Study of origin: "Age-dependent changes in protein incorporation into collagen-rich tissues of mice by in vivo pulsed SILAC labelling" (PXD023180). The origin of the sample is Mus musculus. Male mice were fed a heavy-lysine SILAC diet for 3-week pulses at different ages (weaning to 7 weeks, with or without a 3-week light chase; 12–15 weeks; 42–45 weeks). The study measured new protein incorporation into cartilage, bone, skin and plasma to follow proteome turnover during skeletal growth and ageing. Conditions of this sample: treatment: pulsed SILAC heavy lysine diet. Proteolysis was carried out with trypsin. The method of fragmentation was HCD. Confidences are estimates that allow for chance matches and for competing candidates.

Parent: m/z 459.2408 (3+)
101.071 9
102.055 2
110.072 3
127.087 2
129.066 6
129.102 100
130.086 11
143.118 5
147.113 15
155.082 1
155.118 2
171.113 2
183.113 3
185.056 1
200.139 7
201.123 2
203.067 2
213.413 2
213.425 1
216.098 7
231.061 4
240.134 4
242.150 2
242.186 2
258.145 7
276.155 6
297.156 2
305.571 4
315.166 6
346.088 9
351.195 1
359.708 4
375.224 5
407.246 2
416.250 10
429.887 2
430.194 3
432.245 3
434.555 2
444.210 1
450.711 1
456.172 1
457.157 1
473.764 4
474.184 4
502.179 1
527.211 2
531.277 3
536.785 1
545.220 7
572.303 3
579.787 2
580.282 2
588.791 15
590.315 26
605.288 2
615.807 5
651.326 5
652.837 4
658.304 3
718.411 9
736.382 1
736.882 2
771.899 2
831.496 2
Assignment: AKDDDLKSQVEK
Chance of being right: 0.99
Competing matches: nothing close
PTMs: none | Molecular formula: C57H98N16O23 | Precursor error: +1.1 ppm | Backbone bonds with an ion: 10 of 11 | From protein: C-type lectin domain family 3 member A (Clec3a, Q9EPW4) | Residues whose order the peaks leave open: S8-Q9
Fragment matches: 101.071 imm(Q), 102.055 imm(E), 129.102 y1-H2O, 130.086 y1-NH3, 147.113 y1, 183.113 b2-NH3, 200.139 b2, 203.067 DD-CO internal, 216.098 SQ internal, 231.061 DD internal, 242.186 LK internal, 258.145 y2-H2O, 276.155 y2, 297.156 b3-H2O, 315.166 b3, 346.088 DDD internal, 351.195 y6-NH3++, 359.708 y6++, 375.224 y3, 407.246 y7-H2O++, 416.250 y7++, 430.194 b4, 444.210 SQVE internal, 473.764 y8++, 474.184 KDDD internal, 527.211 b5-H2O, 531.277 y9++, 545.220 b5, 572.303 y5-H2O, 579.787 y10-H2O++, 580.282 y10-NH3++, 588.791 y10++, 590.315 y5, 652.837 y11++, 658.304 b6, 718.411 y6, 831.496 y7